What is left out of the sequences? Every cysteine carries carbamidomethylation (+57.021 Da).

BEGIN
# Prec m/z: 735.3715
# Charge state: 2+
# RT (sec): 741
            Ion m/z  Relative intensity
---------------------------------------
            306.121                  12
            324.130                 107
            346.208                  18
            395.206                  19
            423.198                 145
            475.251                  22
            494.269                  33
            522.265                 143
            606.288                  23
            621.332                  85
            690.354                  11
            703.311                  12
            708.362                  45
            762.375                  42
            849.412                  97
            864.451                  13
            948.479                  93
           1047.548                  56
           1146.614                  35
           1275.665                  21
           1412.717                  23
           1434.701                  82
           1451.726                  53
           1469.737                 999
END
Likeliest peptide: GHEVVVSGVMEQAK 99%
Theoretical neutral mass: 1468.7344 Da | Intensity explained: 92% | Bonds covered: 10 of 13 | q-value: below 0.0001 | Source protein: Transcription termination factor Rho (rho, B2UR37) | Organism: Akkermansia muciniphila | Neutral mass: 1468.728 Da
Peak annotations: 306.12 is b3-H2O+, 324.13 is b3+, 346.21 is y3+, 423.20 is b4+, 475.25 is y4+, 494.27 is a5+, 522.27 is b5+, 606.29 is y5+, 621.33 is b6+, 690.35 is b7-H2O+, 708.36 is b7+, 762.38 is y7+, 849.41 is y8+, 864.45 is b9+, 948.48 is y9+, 1047.55 is y10+, 1146.61 is y11+, 1275.67 is y12+, 1412.72 is y13+, 1469.74 is precursor+

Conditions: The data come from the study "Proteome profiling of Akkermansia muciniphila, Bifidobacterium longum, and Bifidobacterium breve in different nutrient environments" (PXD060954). The biological material was derived from Akkermansia muciniphila ATCC BAA-835. Enzyme used for proteolysis: trypsin. Spectrometer: timsTOF Pro.